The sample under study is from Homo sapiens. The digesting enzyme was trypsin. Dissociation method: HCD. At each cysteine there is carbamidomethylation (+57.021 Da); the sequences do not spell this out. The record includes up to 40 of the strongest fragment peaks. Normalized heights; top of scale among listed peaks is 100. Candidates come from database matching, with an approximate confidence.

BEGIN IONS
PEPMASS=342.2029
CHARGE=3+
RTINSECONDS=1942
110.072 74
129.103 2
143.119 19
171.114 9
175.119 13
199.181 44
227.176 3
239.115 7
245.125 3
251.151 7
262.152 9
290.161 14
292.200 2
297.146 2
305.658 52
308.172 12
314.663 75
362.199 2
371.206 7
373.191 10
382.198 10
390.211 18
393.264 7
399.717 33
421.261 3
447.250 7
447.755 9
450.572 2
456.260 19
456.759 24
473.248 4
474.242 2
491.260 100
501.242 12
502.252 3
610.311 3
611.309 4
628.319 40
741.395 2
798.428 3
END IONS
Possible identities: {"LLGLHTQSR": "99%"}
Error: +4.2 ppm
Backbone bonds with an ion: 8 of 8
Source protein: SWI/SNF-related matrix-associated actin-dependent regulator of chromatin subfamily D member 3 (SMARCD3, Q6STE5)
Residues: 272-280
Species: Homo sapiens
Assigned peaks:
110.072  imm. H
143.119  internal LG-CO
171.114  internal LG
175.119  y1
199.181  a2
227.176  b2
239.115  internal HT
245.125  y2-NH3
251.151  internal LH
262.152  y2
305.658  y5-H2O++
308.172  internal GLH
314.663  y5++
362.199  y6-H2O++
371.206  y6++
390.211  y3
399.717  y7++
447.250  y8-H2O++
456.260  y8++
473.248  y4-H2O
491.260  y4
610.311  y5-H2O
628.319  y5
798.428  y7